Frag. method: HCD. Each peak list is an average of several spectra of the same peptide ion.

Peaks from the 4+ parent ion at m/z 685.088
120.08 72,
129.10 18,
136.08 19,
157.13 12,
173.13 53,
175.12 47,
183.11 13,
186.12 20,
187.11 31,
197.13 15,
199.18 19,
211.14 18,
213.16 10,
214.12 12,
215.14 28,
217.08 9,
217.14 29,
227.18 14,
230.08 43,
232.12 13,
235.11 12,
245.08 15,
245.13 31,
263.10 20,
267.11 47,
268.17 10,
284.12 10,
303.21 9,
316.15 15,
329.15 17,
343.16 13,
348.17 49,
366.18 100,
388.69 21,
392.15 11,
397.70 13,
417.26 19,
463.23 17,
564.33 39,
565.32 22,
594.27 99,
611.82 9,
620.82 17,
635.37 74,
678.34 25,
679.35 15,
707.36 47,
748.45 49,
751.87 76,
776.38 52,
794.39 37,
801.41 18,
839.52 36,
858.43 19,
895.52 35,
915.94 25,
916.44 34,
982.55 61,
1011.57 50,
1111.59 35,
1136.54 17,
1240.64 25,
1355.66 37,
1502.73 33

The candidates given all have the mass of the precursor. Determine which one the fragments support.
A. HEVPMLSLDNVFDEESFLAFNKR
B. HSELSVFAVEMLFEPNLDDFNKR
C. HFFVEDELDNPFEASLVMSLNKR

Pick A, HEVPMLSLDNVFDEESFLAFNKR. Count of matched b and y ions: 27 for A, 8 for B and 3 for C.

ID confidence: high
Fragment assignments: imm F 120.08; y1 175.12; NV-CO internal 186.12; VP internal 197.13; NV internal 214.12; ES internal 217.08; ML-CO internal 217.14; DN internal 230.08; b4²⁺ 232.12; SF internal 235.11; DE internal 245.08; ML internal 245.13; FD internal 263.10; b2 267.11; y2 303.21; SLD internal 316.15; DNV internal 329.15; LDN internal 343.16; b3-H2O 348.17; b3 366.18; b7-H2O²⁺ 388.69; FDE internal 392.15; b7²⁺ 397.70; y3 417.26; b4 463.23; y4 564.33; y4 M+1 565.32; b5 594.27; y10-H2O²⁺ 611.82; y10²⁺ 620.82; y5 635.37; y11²⁺ 678.34; a6 679.35; b6 707.36; y6 748.45; y12²⁺ 751.87; b7-H2O 776.38; b7 794.39; y13²⁺ 801.41; y14²⁺ 858.43; y7 895.52; y15²⁺ 915.94; y15²⁺ M+1 916.44; y8 982.55; y9 1111.59; b10 1136.54; y10 1240.64; y11 1355.66; y12 1502.73